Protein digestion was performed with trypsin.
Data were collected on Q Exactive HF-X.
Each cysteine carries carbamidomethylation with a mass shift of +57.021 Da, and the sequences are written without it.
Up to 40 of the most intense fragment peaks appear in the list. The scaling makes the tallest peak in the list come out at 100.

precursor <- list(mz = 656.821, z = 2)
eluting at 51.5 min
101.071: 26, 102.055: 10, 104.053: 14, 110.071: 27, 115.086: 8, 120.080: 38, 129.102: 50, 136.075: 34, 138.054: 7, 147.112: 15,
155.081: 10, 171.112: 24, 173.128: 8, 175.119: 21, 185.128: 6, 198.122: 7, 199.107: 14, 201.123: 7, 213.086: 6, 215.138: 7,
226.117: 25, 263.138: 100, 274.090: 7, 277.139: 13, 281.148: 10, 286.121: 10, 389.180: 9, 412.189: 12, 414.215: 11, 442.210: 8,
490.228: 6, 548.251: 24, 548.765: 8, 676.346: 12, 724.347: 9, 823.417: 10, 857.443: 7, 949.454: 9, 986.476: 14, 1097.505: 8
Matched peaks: 263.138 = y2 +PF; 548.251 = y5 +PGM; 676.346 = y6 +K; 823.417 = y7 +F; 986.476 = y8 +Y; 199.107 = b2 +TP; 490.228 = b4 +QY; 1097.505 = y9-17; 171.112 = a2; 155.081 = PG internal; 198.122 = PQ-28 internal; 226.117 = PQ internal; 286.121 = PGM internal; 389.180 = PQY internal; 414.215 = KPGM internal; 101.071 = Imm-Q; 104.053 = Imm-M; 120.080 = Imm-F; 136.075 = Imm-Y
Match: TPQYFKPGMPF
Confidence in the match: almost certain, 99%
Competing matches: none
Modifications: none
Elemental formula: C64H89N13O15S
Share of listed intensity explained: 61%
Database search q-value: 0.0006
Precursor neutral mass: 1311.627 Da